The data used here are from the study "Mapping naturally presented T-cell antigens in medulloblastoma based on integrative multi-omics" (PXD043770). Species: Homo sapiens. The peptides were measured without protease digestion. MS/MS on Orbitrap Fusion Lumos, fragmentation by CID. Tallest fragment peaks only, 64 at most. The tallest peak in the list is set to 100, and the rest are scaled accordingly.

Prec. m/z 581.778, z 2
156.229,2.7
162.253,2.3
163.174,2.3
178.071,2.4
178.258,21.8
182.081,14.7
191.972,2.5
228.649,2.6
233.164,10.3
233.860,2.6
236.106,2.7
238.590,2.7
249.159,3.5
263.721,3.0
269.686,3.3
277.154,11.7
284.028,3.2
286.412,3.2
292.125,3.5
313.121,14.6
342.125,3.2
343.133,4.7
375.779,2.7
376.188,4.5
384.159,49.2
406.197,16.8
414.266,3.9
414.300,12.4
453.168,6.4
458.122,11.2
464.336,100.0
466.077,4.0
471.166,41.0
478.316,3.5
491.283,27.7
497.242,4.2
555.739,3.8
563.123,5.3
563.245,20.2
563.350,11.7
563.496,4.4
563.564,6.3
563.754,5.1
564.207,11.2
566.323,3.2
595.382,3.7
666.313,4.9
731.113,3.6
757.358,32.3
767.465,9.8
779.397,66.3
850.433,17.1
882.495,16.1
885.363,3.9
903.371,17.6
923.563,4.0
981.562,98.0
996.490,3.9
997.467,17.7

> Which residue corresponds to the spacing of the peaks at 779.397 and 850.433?
Gap: 71.036 | Match: alanine (A) | Residue mass: 71.037

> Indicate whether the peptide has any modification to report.
Yes. What should be reported: oxidation on M8.

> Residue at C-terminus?
Phenylalanine, written F.

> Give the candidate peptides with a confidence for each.
IYEPYLAM(ox)F
Conf.: very strong

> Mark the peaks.
ion	m/z
a2	249.159
b2	277.154
y2	313.121
y3	384.159
b3	406.197
y4	497.242
b5	666.313
y6	757.358
b6	779.397
b7	850.433
b8	997.467

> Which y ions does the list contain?
y2, y3, y4 and y6.